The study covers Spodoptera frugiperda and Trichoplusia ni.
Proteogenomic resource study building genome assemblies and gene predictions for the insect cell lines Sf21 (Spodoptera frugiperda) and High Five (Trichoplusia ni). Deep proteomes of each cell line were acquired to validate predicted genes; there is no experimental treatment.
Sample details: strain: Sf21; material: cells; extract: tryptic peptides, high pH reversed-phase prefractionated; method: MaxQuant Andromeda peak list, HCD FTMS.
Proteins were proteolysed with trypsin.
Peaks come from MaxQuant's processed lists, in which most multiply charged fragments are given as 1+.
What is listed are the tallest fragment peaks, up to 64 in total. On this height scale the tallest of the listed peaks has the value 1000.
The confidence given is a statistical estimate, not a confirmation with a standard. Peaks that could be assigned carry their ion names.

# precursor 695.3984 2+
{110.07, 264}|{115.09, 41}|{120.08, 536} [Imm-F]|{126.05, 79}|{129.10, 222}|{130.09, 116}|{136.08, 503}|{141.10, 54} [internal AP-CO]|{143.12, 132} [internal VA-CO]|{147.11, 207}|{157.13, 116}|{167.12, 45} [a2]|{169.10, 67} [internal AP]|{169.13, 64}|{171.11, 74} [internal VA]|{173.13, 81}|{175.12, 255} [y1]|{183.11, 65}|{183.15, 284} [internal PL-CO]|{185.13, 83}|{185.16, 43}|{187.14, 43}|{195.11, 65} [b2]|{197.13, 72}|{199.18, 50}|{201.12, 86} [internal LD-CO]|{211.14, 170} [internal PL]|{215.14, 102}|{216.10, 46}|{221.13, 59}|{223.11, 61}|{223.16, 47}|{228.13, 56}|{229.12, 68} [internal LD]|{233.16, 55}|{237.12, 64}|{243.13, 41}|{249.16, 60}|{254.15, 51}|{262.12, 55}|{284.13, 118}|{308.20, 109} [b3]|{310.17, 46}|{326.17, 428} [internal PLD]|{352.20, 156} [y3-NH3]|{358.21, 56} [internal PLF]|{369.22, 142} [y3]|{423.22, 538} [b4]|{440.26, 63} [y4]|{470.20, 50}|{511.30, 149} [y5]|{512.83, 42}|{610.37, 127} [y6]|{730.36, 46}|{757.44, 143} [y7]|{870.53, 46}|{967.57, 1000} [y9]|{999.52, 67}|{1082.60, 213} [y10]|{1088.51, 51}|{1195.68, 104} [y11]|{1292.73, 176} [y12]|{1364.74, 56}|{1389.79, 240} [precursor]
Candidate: PPLDPLFVAAPPR
Estimated confidence: 99%
Modifications: none
Formula: C67H104N16O16
Theoretical neutral mass: 1388.7816 Da
Error: +0.4 ppm
Intensity explained: 63%
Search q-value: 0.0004
Neutral mass: 1388.782 Da
Order not fixed by the main ion series: P5-L6